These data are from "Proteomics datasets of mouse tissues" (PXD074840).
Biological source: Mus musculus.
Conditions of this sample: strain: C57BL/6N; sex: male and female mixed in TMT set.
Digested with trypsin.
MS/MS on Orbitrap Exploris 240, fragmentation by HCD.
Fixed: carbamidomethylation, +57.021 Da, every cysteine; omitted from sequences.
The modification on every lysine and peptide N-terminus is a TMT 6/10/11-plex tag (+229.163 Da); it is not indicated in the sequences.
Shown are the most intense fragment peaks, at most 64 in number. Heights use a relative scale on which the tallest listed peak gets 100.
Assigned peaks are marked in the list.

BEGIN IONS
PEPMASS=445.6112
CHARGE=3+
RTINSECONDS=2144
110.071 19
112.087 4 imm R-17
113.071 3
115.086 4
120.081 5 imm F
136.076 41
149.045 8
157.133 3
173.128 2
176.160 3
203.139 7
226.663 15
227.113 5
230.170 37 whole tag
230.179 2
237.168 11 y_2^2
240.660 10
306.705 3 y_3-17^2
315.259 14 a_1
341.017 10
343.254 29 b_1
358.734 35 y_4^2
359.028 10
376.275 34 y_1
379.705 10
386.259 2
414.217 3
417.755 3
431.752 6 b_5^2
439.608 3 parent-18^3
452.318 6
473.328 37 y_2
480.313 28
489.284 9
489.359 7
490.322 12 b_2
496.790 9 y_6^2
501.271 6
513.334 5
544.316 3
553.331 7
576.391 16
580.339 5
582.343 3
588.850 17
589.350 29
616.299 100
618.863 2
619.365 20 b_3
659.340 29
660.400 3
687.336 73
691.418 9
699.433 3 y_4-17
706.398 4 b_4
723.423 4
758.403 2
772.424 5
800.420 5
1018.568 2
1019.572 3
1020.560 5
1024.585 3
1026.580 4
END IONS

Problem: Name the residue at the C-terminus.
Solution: Lysine, symbol K.

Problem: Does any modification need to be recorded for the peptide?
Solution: Negative.

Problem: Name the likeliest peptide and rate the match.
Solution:
  IFESRPK | 0.99